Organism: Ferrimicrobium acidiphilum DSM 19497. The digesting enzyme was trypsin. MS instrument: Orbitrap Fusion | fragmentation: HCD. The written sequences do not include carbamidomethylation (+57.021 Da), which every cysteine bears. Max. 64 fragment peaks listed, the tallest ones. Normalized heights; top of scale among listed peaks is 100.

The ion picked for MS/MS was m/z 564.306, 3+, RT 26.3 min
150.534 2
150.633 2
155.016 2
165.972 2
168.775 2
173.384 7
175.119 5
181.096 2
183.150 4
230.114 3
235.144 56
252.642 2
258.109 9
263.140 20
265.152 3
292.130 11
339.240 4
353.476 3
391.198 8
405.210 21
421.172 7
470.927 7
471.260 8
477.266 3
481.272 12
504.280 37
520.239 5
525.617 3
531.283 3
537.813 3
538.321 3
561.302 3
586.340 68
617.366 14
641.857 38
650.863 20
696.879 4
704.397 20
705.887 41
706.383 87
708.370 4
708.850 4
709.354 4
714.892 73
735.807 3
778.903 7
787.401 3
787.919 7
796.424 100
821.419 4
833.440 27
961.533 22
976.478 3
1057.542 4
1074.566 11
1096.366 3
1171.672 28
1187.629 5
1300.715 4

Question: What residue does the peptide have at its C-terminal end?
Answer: Arginine (R)

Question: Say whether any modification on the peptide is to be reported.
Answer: No.

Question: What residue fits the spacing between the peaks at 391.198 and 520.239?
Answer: It works out to 129.041, which fits glutamate (E) (residue mass 129.043).

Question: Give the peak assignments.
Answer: 175.119 (y1 +R), 405.210 (y3 +TE), 504.280 (y4 +V), 252.642 (y4++), 617.366 (y5 +L), 704.397 (y6 +S), 833.440 (y7 +E), 961.533 (y8 +K), 481.272 (y8++), 537.813 (y9++ +I), 1171.672 (y10 +P), 586.340 (y10++), 1300.715 (y11 +E), 650.863 (y11++), 714.892 (y12++ +Q), 796.424 (y13++ +Y), 531.283 (y13+++), 263.140 (b2 +VY), 391.198 (b3 +Q), 520.239 (b4 +E), 1187.629 (b10), 641.857 (y11-H2O++), 705.887 (y12-H2O++), 706.383 (y12-NH3++), 235.144 (a2), 230.114 (int. QE-CO), 258.109 (int. QE), 292.130 (int. YQ), 339.240 (int. PIK), 421.172 (int. YQE)

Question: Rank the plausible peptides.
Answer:
1. VYQEPIKESLVTER (confidence 99%)